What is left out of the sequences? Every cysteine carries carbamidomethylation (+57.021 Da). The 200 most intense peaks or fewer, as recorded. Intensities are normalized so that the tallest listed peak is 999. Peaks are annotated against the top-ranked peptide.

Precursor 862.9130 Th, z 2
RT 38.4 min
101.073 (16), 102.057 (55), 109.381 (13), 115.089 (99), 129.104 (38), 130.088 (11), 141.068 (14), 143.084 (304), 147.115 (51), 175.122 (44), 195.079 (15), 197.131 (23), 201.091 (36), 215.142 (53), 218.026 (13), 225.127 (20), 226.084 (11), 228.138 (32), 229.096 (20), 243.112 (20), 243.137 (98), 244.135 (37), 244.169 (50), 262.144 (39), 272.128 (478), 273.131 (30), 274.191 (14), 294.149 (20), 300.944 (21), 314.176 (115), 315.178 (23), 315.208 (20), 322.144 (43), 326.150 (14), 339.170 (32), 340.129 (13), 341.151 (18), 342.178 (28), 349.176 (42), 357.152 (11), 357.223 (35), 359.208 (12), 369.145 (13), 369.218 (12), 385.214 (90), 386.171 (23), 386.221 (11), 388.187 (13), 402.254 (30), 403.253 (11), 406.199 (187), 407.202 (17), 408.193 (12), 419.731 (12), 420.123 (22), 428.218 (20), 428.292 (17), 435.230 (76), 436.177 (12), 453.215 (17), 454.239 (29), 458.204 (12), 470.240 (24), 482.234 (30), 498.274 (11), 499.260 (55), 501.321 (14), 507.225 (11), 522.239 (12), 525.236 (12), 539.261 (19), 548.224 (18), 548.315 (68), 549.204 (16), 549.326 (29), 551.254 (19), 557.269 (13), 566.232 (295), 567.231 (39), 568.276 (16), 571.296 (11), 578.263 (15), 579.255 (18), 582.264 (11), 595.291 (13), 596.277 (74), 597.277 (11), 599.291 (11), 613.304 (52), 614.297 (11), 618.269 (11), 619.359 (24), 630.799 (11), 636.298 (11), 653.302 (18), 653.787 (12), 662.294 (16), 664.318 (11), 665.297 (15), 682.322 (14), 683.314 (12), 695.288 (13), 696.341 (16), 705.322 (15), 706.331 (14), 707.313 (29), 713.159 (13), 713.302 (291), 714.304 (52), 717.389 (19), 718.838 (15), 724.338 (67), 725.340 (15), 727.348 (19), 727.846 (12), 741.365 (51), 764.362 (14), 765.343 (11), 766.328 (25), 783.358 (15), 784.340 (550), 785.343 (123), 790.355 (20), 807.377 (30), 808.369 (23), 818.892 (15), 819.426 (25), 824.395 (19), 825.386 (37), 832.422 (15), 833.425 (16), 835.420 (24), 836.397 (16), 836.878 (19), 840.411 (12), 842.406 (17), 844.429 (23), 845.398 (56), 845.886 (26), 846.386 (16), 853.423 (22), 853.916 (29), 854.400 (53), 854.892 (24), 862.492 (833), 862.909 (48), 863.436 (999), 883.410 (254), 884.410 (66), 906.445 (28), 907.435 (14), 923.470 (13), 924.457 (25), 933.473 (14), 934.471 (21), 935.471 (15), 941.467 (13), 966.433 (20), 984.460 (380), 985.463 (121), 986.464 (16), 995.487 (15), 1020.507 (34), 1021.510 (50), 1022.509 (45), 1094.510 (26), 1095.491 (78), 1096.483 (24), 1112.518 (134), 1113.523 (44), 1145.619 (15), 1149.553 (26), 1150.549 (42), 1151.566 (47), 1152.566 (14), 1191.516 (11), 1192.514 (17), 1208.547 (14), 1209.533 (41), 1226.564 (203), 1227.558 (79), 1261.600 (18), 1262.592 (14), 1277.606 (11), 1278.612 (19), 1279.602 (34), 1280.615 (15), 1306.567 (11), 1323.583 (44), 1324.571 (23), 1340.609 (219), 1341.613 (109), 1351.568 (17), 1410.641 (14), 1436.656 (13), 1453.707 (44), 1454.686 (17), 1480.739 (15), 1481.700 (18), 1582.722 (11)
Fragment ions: y1 +K = 147.115 | y2 +D = 262.144 | y3 +S = 349.176 | y4 +G = 406.199 | y5 +C = 566.232 | y6 +F = 713.302 | y7 +A = 784.340 | y8 +V = 883.410 | y9 +T = 984.460 | y10 +Q = 1112.518 | y11 +N = 1226.564 | y12 +N = 1340.609 | y13 +L = 1453.707 | y13++ = 727.348 | b2 +AA = 143.084 | b3 +E = 272.128 | b4 +L = 385.214 | b5 +N = 499.260 | b6 +N = 613.304 | b7 +Q = 741.365 | b8 +T = 842.406 | y1-H2O = 129.104 | y1-NH3 = 130.088 | y4-H2O = 388.187 | y5-H2O = 548.224 | y5-NH3 = 549.204 | y6-H2O = 695.288 | y7-H2O = 766.328 | y10-H2O = 1094.510 | y10-NH3 = 1095.491 | y11-H2O = 1208.547 | y11-NH3 = 1209.533 | y12-NH3 = 1323.583 | y12-NH3++ = 662.294 | y13-NH3 = 1436.656 | y13-NH3++ = 718.838 | y14-NH3++ = 783.358 | b5-NH3 = 482.234 | b6-H2O = 595.291 | b6-NH3 = 596.277 | b7-NH3 = 724.338 | b8-H2O = 824.395 | b8-NH3 = 825.386 | b9-H2O = 923.470 | b9-NH3 = 924.457 | b10-NH3 = 995.487 | a2 = 115.089 | a3 = 244.135 | precursor-NH3++ = 854.400 | precursor++ = 862.909 | int. AE = 201.091 | int. LN = 228.138 | int. NN = 229.096 | int. NQ = 243.112 | int. CGSD = 420.123 | int. AELN = 428.218 | int. NNQT = 458.204 | int. LNNQ = 470.240 | imm Q = 101.073 | imm E = 102.057 | b3 iso1 = 273.131 | y4 iso1 = 407.202 | y5 iso1 = 567.231 | b6-NH3 iso1 = 597.277 | y6 iso1 = 714.304 | b7-NH3 iso1 = 725.340 | y13++ iso1 = 727.846 | y7 iso1 = 785.343 | y8 iso1 = 884.410 | y9 iso1 = 985.463 | y9 iso2 = 986.464 | y10 iso1 = 1113.523 | y11 iso1 = 1227.558 | y12 iso1 = 1341.613
Match: AAELNNQTVAFCGSDK
How sure: confident, 99%
Chemical formula: C71H113N21O27S | Monoisotopic mass: 1723.7835 Da | Mass error: +16.2 ppm | Bonds covered: 14 of 15 | Precursor neutral mass: 1723.811 Da | Stretches of unproven order: none
Likely also present: LEAMQESTDSEVQVR (2+, m/z 861.42): y1 = 175.122 | b2 = 243.137 | y2 = 274.191 | b3 = 314.176 | y3 = 402.254 | y4 = 501.321 | y7 = 832.422 | y8 = 933.473 | y9 = 1020.507 | y10 = 1149.553

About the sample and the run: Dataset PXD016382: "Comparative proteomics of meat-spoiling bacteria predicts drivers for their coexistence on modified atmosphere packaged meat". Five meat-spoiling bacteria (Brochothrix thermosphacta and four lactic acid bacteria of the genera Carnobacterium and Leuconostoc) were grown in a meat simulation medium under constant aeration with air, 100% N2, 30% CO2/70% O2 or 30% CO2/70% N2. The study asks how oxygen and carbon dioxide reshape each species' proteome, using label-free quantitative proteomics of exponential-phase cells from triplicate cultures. Sample details: material: bacterial cells; medium: meat simulation medium; time: exponential growth phase. Proteins were proteolysed with trypsin. Fragmentation: HCD; instrument: Q Exactive HF-X.